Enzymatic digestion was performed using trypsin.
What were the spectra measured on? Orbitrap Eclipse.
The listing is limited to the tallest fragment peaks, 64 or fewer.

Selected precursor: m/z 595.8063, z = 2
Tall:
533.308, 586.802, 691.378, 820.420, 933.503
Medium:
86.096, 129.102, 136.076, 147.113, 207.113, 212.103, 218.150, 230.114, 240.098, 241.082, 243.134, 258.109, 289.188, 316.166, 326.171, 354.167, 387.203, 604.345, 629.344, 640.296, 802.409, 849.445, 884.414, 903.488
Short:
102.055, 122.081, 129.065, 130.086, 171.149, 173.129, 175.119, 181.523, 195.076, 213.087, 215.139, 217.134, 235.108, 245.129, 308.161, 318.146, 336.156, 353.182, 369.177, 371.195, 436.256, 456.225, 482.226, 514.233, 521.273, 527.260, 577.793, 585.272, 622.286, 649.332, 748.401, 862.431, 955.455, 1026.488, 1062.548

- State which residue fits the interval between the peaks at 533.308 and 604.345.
  The two peaks differ by 71.037; this matches alanine (A), residue mass 71.037.

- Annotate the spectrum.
  147.113 [y1 +K] | 218.150 [y2 +A] | 289.188 [y3 +A] | 436.256 [y4 +F] | 533.308 [y5 +P] | 604.345 [y6 +A] | 691.378 [y7 +S] | 820.420 [y8 +E] | 933.503 [y9 +I] | 1062.548 [y10 +E] | 258.109 [b2 +QE] | 371.195 [b3 +I] | 129.102 [y1-H2O] | 130.086 [y1-NH3] | 802.409 [y8-H2O] | 240.098 [b2-H2O] | 241.082 [b2-NH3] | 353.182 [b3-H2O] | 354.167 [b3-NH3] | 482.226 [b4-H2O] | 640.296 [b6-H2O] | 884.414 [b8-H2O] | 955.455 [b9-H2O] | 1026.488 [b10-H2O] | 230.114 [a2] | 586.802 [parent-H2O^2] | 215.139 [int. EI-CO] | 217.134 [int. PF-CO] | 243.134 [int. EI] | 245.129 [int. PF] | 316.166 [int. APF] | 387.203 [int. APFA] | 86.096 [imm L/I] | 102.055 [imm E]

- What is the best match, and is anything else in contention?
  QEIESAPFAAK
ID confidence: confident
Other candidates: nothing close

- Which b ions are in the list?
  b2 and b3.

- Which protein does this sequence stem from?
  RNA helicase (KIW84_010368, A0A9D4YJW1, Pisum sativum), residues 102 to 112.